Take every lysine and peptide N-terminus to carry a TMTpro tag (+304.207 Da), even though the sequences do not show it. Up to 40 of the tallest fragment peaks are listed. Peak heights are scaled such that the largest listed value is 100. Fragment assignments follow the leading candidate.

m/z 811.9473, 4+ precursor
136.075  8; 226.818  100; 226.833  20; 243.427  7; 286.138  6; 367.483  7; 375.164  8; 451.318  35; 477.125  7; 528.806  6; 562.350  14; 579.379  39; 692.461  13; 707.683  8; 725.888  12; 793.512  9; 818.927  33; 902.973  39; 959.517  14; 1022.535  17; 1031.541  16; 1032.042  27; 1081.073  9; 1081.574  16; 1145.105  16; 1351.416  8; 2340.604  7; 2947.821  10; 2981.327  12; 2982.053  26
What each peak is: y(1) 451.318 | y(2) 579.379 | y(3) 692.461 | y(4) 793.512 | b(9) 2+ 725.888 | b(10) 2+ 818.927 | b(12) 2+ 902.973 | b(13) 2+ 959.517 | b(15) 2+ 1031.541 | b(16) 2+ 1081.073 | b(17) 2+ 1145.105 | y(2)-NH3 562.350 | b(15)-H2O 2+ 1022.535 | immonium Y 136.075 | b(15) 2+ M+1 1032.042 | b(16) 2+ M+1 1081.574
Rank 1: IYDQMLRPEWPALGSVQYTIQK 99%
Modified residues: only the fixed ones | Formula: C137[13C]14H236N32[15N]4O40S | Calculated monoisotopic mass: 3243.7611 Da | Precursor error: -0.3 ppm | Residues whose order the peaks leave open: I1-E9, P11-A12, G14-S15

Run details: The digest was prepared with trypsin. The mass spectrometer was Orbitrap Fusion Lumos.